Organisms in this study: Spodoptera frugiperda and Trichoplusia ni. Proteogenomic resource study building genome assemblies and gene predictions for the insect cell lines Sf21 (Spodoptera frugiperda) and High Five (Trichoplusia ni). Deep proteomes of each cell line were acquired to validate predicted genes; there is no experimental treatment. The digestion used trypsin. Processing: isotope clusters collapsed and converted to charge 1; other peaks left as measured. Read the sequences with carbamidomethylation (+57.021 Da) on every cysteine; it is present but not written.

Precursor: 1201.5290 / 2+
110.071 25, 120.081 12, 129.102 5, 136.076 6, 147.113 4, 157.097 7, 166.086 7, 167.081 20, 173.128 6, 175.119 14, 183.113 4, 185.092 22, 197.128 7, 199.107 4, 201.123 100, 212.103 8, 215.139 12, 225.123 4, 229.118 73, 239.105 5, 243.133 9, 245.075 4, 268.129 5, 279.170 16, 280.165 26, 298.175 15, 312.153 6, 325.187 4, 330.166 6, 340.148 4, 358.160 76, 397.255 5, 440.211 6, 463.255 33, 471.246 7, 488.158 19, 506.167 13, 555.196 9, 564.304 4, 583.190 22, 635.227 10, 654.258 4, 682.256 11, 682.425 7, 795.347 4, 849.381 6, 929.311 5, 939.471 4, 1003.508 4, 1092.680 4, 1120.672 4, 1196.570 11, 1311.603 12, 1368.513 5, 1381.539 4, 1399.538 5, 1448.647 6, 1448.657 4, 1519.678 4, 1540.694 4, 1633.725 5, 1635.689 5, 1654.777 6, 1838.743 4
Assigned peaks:
mz,ion
201.123,a2
358.160,b3
229.118,b2
463.255,y4
280.165,PSL-H2O internal
110.071,imm. H
185.092,PS internal
167.081,PS-H2O internal
279.170,y2
298.175,PSL internal
215.139,IE-CO internal
120.081,imm. F
243.133,IE internal
212.103,PN internal
157.097,PS-CO internal
166.086,y1
471.246,b4
330.166,a3
440.211,PNID internal
1399.538,b12
199.107,TP internal
1003.508,y9
325.187,PNI internal
340.148,b3-H2O
1381.539,b12-H2O
1838.743,b16
245.075,DE internal
564.304,y5
225.123,IE-H2O internal
Likeliest peptide: DIEISDDEDETHPNIDTPSLF, 90%
Modified residues: none
Mass error: -0.4 ppm
Share of listed intensity explained: 67%
Cleavages seen: 8 of 20
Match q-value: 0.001
Specificity: one end was not made by the enzyme
Order taken from the database: D1-I2, S5-H12, P13-D16, P18-S19